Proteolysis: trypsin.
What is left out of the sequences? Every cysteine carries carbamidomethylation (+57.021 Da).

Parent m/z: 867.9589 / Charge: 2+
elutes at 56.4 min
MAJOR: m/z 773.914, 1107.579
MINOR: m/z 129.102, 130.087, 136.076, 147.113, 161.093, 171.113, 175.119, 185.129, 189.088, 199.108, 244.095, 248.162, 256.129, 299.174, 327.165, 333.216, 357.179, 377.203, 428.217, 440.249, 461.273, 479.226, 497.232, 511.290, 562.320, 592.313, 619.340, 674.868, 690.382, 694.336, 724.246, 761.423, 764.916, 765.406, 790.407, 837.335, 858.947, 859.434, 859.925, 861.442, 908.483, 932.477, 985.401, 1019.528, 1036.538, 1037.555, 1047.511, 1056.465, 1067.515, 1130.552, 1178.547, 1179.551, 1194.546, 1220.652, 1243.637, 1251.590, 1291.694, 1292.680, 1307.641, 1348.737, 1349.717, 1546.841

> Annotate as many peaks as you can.
129.102 (y(1)-H2O+) | 130.087 (y(1)-NH3+) | 147.113 (y(1)+) | 161.093 (a(2)+) | 171.113 (TP-CO internal) | 189.088 (b(2)+) | 199.108 (TP internal) | 248.162 (y(2)+) | 256.129 (PTG internal) | 327.165 (PTGA internal) | 357.179 (TPTG internal) | 377.203 (y(3)+) | 440.249 (PTGAI internal) | 497.232 (b(6)-H2O+) | 511.290 (PTGAIA internal) | 562.320 (y(5)+) | 619.340 (y(6)+) | 674.868 (y(14)++) | 690.382 (y(7)+) | 761.423 (y(8)+) | 764.916 (y(16)-H2O++) | 765.406 (y(16)-NH3++) | 773.914 (y(16)++) | 858.947 (prec-H2O++) | 859.434 (prec-NH3++) | 908.483 (y(9)+) | 1019.528 (y(10)-NH3+) | 1036.538 (y(10)+) | 1107.579 (y(11)+) | 1220.652 (y(12)+) | 1291.694 (y(13)+) | 1348.737 (y(14)+) | 1546.841 (y(16)+)

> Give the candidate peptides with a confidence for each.
STPTGAIAQFAAGGKETK (99%)
Another precursor seems to contribute: LANEIM[+15.9949]DAANNTGASVK (2+), giving 185.129 (b(2)+) | 299.174 (b(3)+) | 333.216 (y(3)+) | 428.217 (b(4)+) | 461.273 (y(5)+) | 790.407 (y(8)+) | 861.442 (y(9)+) | 932.477 (y(10)+) | 1047.511 (y(11)+) | 1194.546 (y(12)+)